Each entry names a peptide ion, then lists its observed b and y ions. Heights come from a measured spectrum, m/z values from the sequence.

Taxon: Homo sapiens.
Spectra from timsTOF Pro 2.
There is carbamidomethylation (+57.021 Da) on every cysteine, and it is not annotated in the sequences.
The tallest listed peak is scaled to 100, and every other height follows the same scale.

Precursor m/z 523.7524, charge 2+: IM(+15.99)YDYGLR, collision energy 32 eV
261.127, 11 = b2
424.190, 11 = b3
508.288, 29 = y4
539.217, 2 = b4
623.315, 33 = y5
786.378, 100 = y6
933.413, 6 = y7

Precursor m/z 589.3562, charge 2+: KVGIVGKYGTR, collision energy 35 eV
333.188, 100 = y3
398.276, 92 = b4
496.251, 42 = y4
554.366, 9 = b6
624.346, 65 = y5
681.368, 42 = y6
682.461, 84 = b7
780.436, 65 = y7
845.524, 43 = b8
893.520, 24 = y8
950.542, 67 = y9
1003.594, 69 = b10
1049.610, 43 = y10

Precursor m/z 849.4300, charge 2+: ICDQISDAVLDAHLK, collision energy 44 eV
468.293, 100 = y4
583.320, 53 = y5
795.472, 67 = y7
981.536, 46 = y9
1068.568, 61 = y10

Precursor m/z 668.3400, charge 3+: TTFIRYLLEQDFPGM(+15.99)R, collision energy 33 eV
391.713, 57 = b6^2+
448.255, 64 = b7^2+
498.216, 58 = y8^2+
554.758, 42 = y9^2+
611.300, 5 = y10^2+
623.297, 57 = y5
782.420, 100 = b6
812.922, 50 = b13^2+
895.504, 41 = b7
995.425, 82 = y8
1008.588, 36 = b8
1108.509, 53 = y9
1221.593, 55 = y10

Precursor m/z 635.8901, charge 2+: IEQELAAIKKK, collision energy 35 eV
371.193, 72 = b3
403.303, 100 = y3
500.235, 55 = b4
516.387, 74 = y4
587.424, 72 = y5
613.319, 46 = b5
658.461, 82 = y6
755.393, 53 = b7
771.545, 18 = y7
868.477, 59 = b8
900.588, 75 = y8
1028.646, 68 = y9
1157.689, 22 = y10